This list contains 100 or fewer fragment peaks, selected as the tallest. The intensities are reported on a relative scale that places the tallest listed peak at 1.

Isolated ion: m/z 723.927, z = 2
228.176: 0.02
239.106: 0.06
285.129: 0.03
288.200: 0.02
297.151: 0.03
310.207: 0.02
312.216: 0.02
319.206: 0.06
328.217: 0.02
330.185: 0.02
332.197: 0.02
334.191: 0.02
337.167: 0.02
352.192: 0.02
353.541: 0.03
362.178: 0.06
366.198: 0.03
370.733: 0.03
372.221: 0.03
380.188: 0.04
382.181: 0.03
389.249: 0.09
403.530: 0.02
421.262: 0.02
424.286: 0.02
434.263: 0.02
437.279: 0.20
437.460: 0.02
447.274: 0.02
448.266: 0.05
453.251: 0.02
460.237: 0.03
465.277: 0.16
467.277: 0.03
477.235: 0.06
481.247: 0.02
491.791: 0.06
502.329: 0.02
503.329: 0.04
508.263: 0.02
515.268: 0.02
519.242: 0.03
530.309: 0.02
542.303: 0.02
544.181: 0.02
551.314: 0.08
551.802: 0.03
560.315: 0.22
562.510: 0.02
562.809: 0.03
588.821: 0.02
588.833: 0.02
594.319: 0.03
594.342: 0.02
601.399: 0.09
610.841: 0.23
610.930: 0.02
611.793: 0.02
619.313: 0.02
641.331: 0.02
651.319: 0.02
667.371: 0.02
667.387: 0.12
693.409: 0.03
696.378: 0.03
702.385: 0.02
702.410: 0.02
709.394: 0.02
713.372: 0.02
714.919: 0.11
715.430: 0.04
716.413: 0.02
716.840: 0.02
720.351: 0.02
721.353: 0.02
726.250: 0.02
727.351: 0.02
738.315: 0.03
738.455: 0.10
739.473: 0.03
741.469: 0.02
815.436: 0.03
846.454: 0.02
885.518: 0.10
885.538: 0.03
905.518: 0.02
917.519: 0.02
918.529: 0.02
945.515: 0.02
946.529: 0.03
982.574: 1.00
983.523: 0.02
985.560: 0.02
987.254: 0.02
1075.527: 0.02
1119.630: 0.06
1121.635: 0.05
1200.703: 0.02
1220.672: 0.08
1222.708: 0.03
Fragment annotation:
288.200 → y2
389.249 → y3
502.329 → y4
601.399 → y5
738.455 → y6
885.518 → y7
982.574 → y8
491.791 → y8^2
1119.630 → y9
560.315 → y9^2
1220.672 → y10
610.841 → y10^2
667.387 → y11^2
328.217 → b3
465.277 → b4
709.394 → b6
846.454 → b7
945.515 → b8
372.221 → y3-NH3
434.263 → y7-H2O^2
551.314 → y9-H2O^2
551.802 → y9-NH3^2
310.207 → b3-H2O
447.274 → b4-H2O
437.279 → a4
714.919 → precursor-H2O^2
285.129 → int. FH
352.192 → int. ITH
382.181 → int. HPF
519.242 → int. HPFH
Likeliest peptide: LITHPFHVITLR (0.99)
Modifications: none
Cleavages seen: 10 of 11
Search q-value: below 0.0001
Peptide ends: one end was not made by the enzyme
Order not shown by the fragments: L11-R12

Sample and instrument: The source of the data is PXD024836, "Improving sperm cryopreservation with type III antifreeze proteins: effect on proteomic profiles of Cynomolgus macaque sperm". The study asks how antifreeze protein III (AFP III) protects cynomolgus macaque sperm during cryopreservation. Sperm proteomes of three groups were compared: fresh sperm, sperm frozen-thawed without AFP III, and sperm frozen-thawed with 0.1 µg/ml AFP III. Sample conditions: organism: Macaca fascicularis; material: sperm. Digestion of the proteins employed trypsin. Mass spectrometer used: timsTOF Pro.